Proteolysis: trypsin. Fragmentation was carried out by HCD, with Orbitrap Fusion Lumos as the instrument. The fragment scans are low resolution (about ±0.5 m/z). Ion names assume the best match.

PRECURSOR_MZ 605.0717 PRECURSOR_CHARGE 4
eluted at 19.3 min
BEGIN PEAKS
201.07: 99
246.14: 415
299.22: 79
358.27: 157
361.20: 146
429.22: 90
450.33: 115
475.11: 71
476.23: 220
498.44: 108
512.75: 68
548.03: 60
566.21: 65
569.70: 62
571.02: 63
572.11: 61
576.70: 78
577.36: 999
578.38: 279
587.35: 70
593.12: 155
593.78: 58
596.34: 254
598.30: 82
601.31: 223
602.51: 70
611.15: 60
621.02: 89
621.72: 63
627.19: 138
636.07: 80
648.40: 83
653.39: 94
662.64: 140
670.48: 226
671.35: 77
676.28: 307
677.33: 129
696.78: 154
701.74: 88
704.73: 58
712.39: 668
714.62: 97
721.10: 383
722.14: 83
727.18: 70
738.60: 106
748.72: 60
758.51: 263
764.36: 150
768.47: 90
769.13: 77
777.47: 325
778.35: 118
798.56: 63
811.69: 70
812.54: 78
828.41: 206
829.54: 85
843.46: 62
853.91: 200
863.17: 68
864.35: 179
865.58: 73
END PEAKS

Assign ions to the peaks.
246.14  y2
361.20  y3
476.23  y4
577.36  y5
676.28  y6
864.35  y8
299.22  b3
498.44  b5
798.56  b8
621.02  b12++
670.48  b13++
721.10  b14++
768.47  b15-H2O++
712.39  b14-H2O++ or b14-NH3++
777.47  y7 or b15++
578.38  y5 iso1
677.33  y6 iso1

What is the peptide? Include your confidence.
AVQKAGNENKTVVTLSTVTDDAR
Confidence: high